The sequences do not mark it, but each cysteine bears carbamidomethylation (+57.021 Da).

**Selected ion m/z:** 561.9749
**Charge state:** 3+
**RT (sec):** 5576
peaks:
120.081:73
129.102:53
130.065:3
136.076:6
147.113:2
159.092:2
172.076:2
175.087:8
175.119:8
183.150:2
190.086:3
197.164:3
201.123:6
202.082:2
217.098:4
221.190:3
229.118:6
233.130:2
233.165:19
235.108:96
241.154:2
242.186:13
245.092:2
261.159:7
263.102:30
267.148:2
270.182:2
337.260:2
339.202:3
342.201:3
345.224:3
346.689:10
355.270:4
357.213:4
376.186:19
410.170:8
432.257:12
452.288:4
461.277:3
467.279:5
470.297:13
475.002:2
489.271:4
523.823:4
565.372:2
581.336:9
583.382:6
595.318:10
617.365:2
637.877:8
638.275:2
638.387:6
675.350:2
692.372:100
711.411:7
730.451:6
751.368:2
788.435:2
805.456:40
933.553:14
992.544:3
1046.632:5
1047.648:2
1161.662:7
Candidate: DFFIDLKLPYSAVR
Confidence: near certain, 99%
Molecular formula: C81H122N18O21; Precursor error: -0.2 ppm; Intensity explained: 81%; Cleavages seen: 11 of 13; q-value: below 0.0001; Neutral mass: 1682.903 Da; Stretches of unproven order: D1-F2, A12-V13
Ions assigned:
692.372 → y_6
235.108 → a_2
120.081 → F immonium
805.456 → y_7
263.102 → b_2
376.186 → int(FID)
233.165 → int(FI-CO)
933.553 → y_8
470.297 → int(IDLK)
242.186 → int(LK)
432.257 → y_4
595.318 → y_5
346.689 → y_6 2+
581.336 → y_10 2+
175.119 → y_1
410.170 → b_3
637.877 → y_11 2+
711.411 → y_12 2+
1161.662 → y_10
261.159 → int(FI)
201.123 → int(ID-CO)
229.118 → int(ID)
136.076 → Y immonium
467.279 → y_8 2+
1046.632 → y_9
523.823 → y_9 2+
357.213 → int(DLK)
355.270 → int(LKL)
489.271 → int(FIDL)
345.224 → y_3
342.201 → int(IDL)
992.544 → b_8
675.350 → y_6-NH3
788.435 → y_7-NH3
751.368 → b_6
245.092 → b_2-H2O
638.275 → b_5

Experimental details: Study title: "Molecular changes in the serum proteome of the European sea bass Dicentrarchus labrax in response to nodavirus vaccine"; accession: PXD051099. Derived from Dicentrarchus labrax. The sample: material: blood serum. Enzyme: trypsin. MS/MS acquired on Orbitrap Exploris 480.